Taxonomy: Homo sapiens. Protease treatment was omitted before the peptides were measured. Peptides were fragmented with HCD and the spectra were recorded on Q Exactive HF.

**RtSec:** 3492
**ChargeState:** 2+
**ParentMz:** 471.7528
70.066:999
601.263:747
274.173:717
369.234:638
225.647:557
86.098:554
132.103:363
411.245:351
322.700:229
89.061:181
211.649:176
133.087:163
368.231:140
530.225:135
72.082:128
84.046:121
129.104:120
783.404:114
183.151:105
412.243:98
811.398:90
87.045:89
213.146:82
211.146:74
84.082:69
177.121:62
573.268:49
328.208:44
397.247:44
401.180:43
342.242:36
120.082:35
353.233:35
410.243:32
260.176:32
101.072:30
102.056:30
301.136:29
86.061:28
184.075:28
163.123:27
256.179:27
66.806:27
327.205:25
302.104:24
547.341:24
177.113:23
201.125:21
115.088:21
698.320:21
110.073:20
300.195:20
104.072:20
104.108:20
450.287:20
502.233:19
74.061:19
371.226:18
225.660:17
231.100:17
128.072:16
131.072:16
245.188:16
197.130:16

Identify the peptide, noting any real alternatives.
* REDEAPIL (very strong)

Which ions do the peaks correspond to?
70.066: immonium P | 601.263: b_5+ | 86.098: immonium L/I | 132.103: y_1+ | 530.225: b_4+ | 84.046: immonium E-H2O | 783.404: a_7+ | 811.398: b_7+ | 573.268: a_5+ | 401.180: b_3+ | 342.242: y_3+ | 102.056: immonium E | 301.136: b_5++ | 698.320: b_6+ | 502.233: a_4+ | 245.188: y_2+

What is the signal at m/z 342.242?
The annotation at m/z 342.242 is y_3+, which stands for the last 3 residues (PIL), charge 1+.

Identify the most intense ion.
The peak at m/z 70.066 is the ion immonium P, which here means the immonium ion of proline.